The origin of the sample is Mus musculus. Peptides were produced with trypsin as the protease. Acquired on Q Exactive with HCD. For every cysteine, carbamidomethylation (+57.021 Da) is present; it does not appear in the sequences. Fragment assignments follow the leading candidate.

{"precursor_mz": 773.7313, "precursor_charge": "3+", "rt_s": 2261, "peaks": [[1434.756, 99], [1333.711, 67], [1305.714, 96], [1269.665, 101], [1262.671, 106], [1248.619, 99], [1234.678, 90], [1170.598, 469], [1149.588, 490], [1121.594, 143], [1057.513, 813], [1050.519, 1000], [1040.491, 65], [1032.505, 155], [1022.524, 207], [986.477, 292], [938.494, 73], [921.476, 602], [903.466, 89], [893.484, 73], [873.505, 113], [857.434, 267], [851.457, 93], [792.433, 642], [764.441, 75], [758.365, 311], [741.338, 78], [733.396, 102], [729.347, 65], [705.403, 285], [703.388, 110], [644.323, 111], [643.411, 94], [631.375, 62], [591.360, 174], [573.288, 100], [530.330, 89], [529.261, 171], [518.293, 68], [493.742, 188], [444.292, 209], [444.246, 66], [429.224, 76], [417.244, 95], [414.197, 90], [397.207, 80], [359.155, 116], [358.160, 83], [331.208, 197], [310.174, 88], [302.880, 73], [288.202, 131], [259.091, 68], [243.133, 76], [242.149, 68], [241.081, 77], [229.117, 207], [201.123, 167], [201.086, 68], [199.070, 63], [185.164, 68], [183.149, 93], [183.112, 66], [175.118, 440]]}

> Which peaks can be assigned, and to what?
y1 +R (175.118); y2 +K[Formyl] (331.208); y3 +L (444.292); y4 +F (591.360); y5 +N (705.403); y6 +S (792.433); y7 +E (921.476); y8 +E (1050.519); y9 +V (1149.588); y10 +L (1262.671); y11 +A (1333.711); b4 (444.246); b5 +E (573.288); b6 +A (644.323); b7 +N (758.365); b8 +V (857.434); b8^2+ (429.224); b9 +E (986.477); b9^2+ (493.742); b10 +A (1057.513); b10^2+ (529.261); b11 +L (1170.598); b12 +V (1269.665); y7-18 (903.466); y8-18 (1032.505); b7-17 (741.338); b10-17 (1040.491); internal-EA (201.086); internal-DL-28 (201.123); internal-DL (229.117); internal-EE-18 (241.081); internal-LE (243.133); internal-EE (259.091); internal-DLE (358.160); internal-EANV (414.197)

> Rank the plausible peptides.
KSDLEANVEALVEESNFLK[Formyl]R (90%)

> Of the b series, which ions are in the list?
b4, b5, b6, b7, b8, b9, b10, b11 and b12.

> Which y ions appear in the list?
y1, y2, y3, y4, y5, y6, y7, y8, y9, y10 and y11.

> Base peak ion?
For m/z 1050.519, the assignment is y8: the last 8 residues (EESNFLKR), charge 1+.